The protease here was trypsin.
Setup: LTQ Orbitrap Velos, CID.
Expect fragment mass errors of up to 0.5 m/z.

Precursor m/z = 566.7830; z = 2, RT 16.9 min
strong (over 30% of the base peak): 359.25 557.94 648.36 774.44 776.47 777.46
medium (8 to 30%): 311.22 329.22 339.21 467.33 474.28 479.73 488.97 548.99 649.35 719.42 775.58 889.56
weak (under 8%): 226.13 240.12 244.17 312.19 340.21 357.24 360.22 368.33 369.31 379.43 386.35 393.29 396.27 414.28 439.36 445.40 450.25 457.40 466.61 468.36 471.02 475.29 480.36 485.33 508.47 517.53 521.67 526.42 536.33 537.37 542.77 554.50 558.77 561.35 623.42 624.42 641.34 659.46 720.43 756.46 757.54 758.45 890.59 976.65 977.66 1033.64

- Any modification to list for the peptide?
  No, there is none to report.

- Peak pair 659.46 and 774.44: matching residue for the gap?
  The gap equals 114.98 and corresponds to aspartate (D), which has a residue mass of 115.03.

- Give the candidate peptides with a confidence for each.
  VGSIGASSDPSR, 0.99

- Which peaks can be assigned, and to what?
  y3 (359.25) | y4 (474.28) | y5 (561.35) | y6 (648.36) | y7 (719.42) | y8 (776.47) | y9 (889.56) | y9++ (445.40) | y10++ (488.97) | y11 (1033.64) | b4 (357.24) | b5 (414.28) | b6 (485.33) | b8 (659.46) | b9 (774.44) | y8-H2O (758.45) | b3-H2O (226.13) | b4-H2O (339.21) | b5-H2O (396.27) | b6-H2O (467.33) | b7-H2O (554.50) | b8-H2O (641.34) | b9-H2O (756.46) | a4 (329.22) | a5 (386.35) | precursor-H2O++ (557.94) | b6-H2O isotope (468.36) | y4 isotope (475.29) | y6 isotope (649.35) | y7 isotope (720.43) | b9-H2O isotope (757.54) | b9 isotope (775.58) | y8 isotope (777.46) | y9 isotope (890.59)